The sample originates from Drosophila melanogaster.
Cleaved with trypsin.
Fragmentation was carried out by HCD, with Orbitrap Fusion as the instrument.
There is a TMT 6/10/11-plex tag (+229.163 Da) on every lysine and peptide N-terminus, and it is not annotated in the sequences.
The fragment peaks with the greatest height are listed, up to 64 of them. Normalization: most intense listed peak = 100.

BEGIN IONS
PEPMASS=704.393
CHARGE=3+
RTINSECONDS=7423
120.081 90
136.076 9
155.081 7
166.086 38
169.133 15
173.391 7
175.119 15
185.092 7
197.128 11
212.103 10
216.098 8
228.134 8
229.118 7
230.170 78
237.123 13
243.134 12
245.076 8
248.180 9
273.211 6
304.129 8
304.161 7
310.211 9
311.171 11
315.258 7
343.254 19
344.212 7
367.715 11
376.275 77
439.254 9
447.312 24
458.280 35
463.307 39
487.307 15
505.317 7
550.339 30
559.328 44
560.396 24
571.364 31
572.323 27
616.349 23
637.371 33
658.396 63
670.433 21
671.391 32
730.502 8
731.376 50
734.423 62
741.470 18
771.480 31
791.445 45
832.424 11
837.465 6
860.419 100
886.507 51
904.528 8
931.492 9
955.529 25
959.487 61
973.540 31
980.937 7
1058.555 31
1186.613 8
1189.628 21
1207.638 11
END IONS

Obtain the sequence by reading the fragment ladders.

With m/z 704.393 and charge 3+, the precursor has a neutral mass of 2110.157 Da.

y ladder, starting at 19.018 for water plus a proton, read from the C-terminus:
y1 376.275: +357.257 = K(+229.16)
y2 463.307: +87.032 = S
y3 550.339: +87.032 = S
y4 637.371: +87.032 = S
y5 734.423: +97.052 = P
y6 791.445: +57.022 = G
y7 904.528: +113.083 = L/I
Step from the last y ion to MH+: 1206.64 = an unassigned stretch

Starting from a proton (1.007), the b series reads from the N-terminus:
b1 343.254: +342.247 = L/I with the terminal +229.16
b3 559.328: +216.074 = a gap that could be C + L/I, or D + T, or E + S
b4 658.396: +99.068 = V
b5 771.480: +113.084 = L/I
b6 886.507: +115.027 = D
b7 973.540: +87.033 = S
b9 1207.638: +234.098 = a gap that could be A + Y, or F + S, or H + P

From these steps alone: L[216.074 Da]VLDS[234.098 Da]LGPSSSK. Each L may be isoleucine.

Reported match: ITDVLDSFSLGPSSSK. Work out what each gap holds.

The gap of 216.074 is TD, calculated 216.075.
The gap of 234.098 is FS, calculated 234.100.
Whole peptide: calculated 2110.156 Da, measured 2110.157.

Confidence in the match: 99%
What each peak is: imm. F at 120.081; intact tag at 230.170; y1 at 376.275; b4 at 658.396; y5 at 734.423; b6 at 886.507; y6 at 791.445; b3 at 559.328; y2 at 463.307; y4 at 637.371; b5 at 771.480; b7 at 973.540; y3 at 550.339; b7-H2O at 955.529; b9-H2O at 1189.628; b1 at 343.254; b9 at 1207.638; y5 2+ at 367.715; y7 at 904.528; internal-LD at 229.118; internal-PS at 185.092; a1 at 315.258; internal-GP at 155.081